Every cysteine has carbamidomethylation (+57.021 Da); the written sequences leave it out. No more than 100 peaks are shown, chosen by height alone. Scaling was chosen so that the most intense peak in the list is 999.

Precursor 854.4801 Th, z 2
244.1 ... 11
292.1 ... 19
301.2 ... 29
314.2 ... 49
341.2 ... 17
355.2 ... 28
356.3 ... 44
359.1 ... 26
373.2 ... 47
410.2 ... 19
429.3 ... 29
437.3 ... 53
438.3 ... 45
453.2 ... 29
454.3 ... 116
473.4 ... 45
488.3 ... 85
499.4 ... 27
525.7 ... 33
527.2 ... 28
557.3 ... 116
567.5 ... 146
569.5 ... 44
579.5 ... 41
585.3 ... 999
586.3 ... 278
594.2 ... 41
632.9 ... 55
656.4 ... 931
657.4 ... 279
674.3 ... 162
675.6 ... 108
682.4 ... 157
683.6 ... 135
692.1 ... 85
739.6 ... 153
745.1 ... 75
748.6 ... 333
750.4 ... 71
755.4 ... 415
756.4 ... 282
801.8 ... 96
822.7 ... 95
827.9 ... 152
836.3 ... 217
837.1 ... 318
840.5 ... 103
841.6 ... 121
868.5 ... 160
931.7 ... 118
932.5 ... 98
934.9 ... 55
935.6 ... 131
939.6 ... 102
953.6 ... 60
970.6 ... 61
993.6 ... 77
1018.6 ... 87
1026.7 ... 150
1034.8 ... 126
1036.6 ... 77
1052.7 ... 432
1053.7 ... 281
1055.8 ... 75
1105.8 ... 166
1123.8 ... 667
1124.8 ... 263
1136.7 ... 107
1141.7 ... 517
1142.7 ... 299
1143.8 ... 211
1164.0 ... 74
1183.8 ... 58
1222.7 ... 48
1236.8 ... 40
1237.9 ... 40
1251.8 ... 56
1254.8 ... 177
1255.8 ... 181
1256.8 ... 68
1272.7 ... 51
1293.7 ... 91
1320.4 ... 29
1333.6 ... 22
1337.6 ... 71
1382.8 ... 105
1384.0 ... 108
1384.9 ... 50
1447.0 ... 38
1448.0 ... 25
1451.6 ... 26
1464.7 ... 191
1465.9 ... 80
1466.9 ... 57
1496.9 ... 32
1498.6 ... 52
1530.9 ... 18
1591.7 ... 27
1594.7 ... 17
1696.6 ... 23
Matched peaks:
- 355.2: y(3)-H2O
- 356.3: y(3)-NH3
- 373.2: y(3)
- 437.3: b(4)-NH3
- 454.3: b(4)
- 488.3: y(4)
- 567.5: b(5)
- 585.3: y(5)
- 586.3: y(5) iso1
- 656.4: y(6)
- 657.4: y(6) iso1
- 682.4: b(6)
- 692.1: y(13)++
- 739.6: b(7)
- 748.6: y(14)++
- 755.4: y(7)
- 840.5: b(8)
- 868.5: y(8)
- 935.6: b(9)-H2O
- 953.6: b(9)
- 1026.7: y(10)
- 1052.7: b(10)
- 1053.7: b(10) iso1
- 1123.8: b(11)
- 1124.8: b(11) iso1
- 1141.7: y(11)
- 1142.7: y(11) iso1
- 1236.8: y(12)-H2O
- 1254.8: y(12)
- 1382.8: y(13)
- 1384.0: y(13) iso1
- 1464.7: b(14)
- 1465.9: b(14) iso1
Peptide call: LVIQIDGTIVAPDEPK
Reliability: confident
Alternatives: none
PTMs: none
Chemical formula: C77H130N18O25
Calculated monoisotopic mass: 1706.9455 Da
Mass error: +0.1 ppm
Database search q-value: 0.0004
Order not fixed by the main ion series: L1-V2, P15-K16

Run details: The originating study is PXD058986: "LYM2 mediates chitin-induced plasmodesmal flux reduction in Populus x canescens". Biological source: Populus tremula x Populus alba. The sample was digested using trypsin. Measured on LTQ Orbitrap Velos. Expect fragment mass errors of up to 0.5 m/z.